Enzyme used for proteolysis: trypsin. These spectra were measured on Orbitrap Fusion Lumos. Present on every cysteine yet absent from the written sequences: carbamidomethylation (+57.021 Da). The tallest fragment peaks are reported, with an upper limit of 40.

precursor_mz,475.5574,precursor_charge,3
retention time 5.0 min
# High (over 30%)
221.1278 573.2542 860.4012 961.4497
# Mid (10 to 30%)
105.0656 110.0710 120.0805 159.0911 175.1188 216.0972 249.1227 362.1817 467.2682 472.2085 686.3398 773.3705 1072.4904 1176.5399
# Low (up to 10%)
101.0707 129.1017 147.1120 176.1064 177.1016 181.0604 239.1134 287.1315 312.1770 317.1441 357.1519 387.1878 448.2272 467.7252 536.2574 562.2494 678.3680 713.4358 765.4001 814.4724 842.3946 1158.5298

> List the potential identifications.
TFSQTSSLTCHR
P(correct): 99%

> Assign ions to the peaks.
[(175.1188, "y1"), (312.1770, "y2"), (472.2085, "y3"), (573.2542, "y4"), (287.1315, "y4(2+)"), (686.3398, "y5"), (773.3705, "y6"), (387.1878, "y6(2+)"), (860.4012, "y7"), (961.4497, "y8"), (1176.5399, "y10"), (249.1227, "b2"), (842.3946, "y7-H2O"), (1072.4904, "y9-NH3"), (536.2574, "y9-H2O(2+)"), (1158.5298, "y10-H2O"), (221.1278, "a2"), (216.0972, "internal SQ"), (317.1441, "internal SQT"), (101.0707, "imm. Q"), (110.0710, "imm. H"), (120.0805, "imm. F")]

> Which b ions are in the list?
b2.

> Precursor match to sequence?
Computed m/z 475.5577, giving -0.7 ppm error.

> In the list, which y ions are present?
y1, y2, y3, y4, y5, y6, y7, y8 and y10.

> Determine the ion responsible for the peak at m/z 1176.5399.
At m/z 1176.5399: y10, corresponding to the last 10 residues (SQTSSLTCHR), charge 1+.